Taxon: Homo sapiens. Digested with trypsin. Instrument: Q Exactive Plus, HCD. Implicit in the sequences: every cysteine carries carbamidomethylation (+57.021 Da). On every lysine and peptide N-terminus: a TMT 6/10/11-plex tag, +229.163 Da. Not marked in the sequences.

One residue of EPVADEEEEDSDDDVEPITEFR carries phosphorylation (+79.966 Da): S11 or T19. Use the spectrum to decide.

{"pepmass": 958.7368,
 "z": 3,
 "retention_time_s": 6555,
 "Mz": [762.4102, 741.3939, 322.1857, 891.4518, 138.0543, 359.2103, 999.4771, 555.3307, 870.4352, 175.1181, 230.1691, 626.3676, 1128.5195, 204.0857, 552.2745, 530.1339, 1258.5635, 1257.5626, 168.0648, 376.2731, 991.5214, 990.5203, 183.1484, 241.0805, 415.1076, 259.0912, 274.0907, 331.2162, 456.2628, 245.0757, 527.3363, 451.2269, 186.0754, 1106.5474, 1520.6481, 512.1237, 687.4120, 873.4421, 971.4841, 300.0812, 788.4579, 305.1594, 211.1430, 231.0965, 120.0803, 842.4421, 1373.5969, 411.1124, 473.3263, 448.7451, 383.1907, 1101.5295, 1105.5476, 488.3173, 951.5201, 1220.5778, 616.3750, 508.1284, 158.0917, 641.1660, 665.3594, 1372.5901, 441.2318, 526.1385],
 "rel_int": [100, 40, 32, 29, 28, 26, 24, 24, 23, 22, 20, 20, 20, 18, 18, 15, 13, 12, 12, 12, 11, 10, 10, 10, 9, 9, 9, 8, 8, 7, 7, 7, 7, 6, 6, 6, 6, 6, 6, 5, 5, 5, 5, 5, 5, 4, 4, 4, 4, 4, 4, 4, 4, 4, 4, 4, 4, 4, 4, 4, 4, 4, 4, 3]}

On the basis of y_4 at 552.2745, y_6 at 762.4102 and y_7 at 891.4518, the site that fits is S11, not T19. The modified site is S11, giving EPVADEEEEDS[+79.9663]DDDVEPITEFR.

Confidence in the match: secure
Fragment matches:
175.1181  y_1
322.1857  y_2
451.2269  y_3
552.2745  y_4
665.3594  y_5
762.4102  y_6
891.4518  y_7
990.5203  y_8
1105.5476  y_9
1220.5778  y_10
359.2103  b_1
456.2628  b_2
555.3307  b_3
626.3676  b_4
741.3939  b_5
870.4352  b_6
999.4771  b_7
1128.5195  b_8
1257.5626  b_9
1372.5901  b_10
158.0917  y_1-NH3
305.1594  y_2-NH3
873.4421  y_7-H2O
331.2162  a_1
527.3363  a_3
842.4421  a_6
971.4841  a_7
183.1484  internal PI-CO
211.1430  internal PI
231.0965  internal TE
241.0805  internal EE-H2O
245.0757  internal DE
259.0912  internal EE
383.1907  internal PVAD
441.2318  internal EPIT
120.0803  F immonium
230.1691  intact tag
991.5214  y_8 M+1
1258.5635  b_9 M+1
1373.5969  b_10 M+1